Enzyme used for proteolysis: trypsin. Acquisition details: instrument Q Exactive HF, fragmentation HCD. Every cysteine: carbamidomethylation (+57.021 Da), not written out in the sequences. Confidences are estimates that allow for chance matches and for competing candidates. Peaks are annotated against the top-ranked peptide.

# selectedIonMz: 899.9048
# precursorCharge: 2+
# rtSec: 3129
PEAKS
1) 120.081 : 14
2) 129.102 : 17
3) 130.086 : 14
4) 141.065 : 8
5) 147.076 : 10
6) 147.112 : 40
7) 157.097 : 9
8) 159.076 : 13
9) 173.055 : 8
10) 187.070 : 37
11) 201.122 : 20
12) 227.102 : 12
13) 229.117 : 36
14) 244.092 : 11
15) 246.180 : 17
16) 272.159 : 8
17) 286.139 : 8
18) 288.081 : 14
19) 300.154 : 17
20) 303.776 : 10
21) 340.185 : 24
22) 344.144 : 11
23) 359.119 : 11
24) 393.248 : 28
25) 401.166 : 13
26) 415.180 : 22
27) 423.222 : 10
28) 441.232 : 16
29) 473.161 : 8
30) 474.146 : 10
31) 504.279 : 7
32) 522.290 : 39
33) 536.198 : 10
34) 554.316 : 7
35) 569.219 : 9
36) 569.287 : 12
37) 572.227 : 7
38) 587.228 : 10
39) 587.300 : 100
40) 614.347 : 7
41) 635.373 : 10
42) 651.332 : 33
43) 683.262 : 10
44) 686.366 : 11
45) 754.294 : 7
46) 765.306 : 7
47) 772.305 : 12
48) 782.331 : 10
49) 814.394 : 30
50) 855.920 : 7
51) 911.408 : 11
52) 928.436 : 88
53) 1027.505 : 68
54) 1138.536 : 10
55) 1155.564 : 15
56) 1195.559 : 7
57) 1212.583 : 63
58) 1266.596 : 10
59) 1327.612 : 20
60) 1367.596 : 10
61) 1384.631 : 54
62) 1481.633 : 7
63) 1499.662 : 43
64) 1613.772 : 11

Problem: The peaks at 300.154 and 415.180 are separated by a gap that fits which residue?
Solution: It works out to 115.026, which fits aspartate (D) (residue mass 115.027).

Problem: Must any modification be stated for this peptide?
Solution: No reportable modification.

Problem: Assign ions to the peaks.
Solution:
  147.112 y1 +K
  246.180 y2 +V
  393.248 y3 +F
  522.290 y4 +E
  651.332 y5 +E
  814.394 y6 +Y
  928.436 y7 +N
  1027.505 y8 +V
  1155.564 y9 +Q
  1212.583 y10 +G
  1327.612 y11 +D
  1384.631 y12 +G
  1499.662 y13 +D
  187.070 b2 +AD
  300.154 b3 +I
  415.180 b4 +D
  587.228 b6 +GD
  772.305 b8 +GQ
  129.102 y1-18
  130.086 y1-17
  504.279 y4-18
  911.408 y7-17
  1138.536 y9-17
  1195.559 y10-17
  1367.596 y12-17
  569.219 b6-18
  754.294 b8-18
  159.076 a2
  272.159 a3
  173.055 internal DG
  201.122 internal DI-28
  229.117 internal DI
  286.139 internal IDG
  288.081 internal DGD
  344.144 internal DID
  401.166 internal DIDG
  536.198 internal NYEE
  120.081 F immonium

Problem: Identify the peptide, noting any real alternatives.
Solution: {"ADIDGDGQVNYEEFVK": 0.99}

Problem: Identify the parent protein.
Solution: Calmodulin-like protein 12 (LOC116309061, A0A6P8J6M5, Actinia tenebrosa), residues 427 to 442.

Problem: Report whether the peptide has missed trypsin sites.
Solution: No.

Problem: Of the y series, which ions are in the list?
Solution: y1, y2, y3, y4, y5, y6, y7, y8, y9, y10, y11, y12 and y13.

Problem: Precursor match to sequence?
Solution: Since the calculated m/z is 899.9101, the error works out to -5.9 ppm.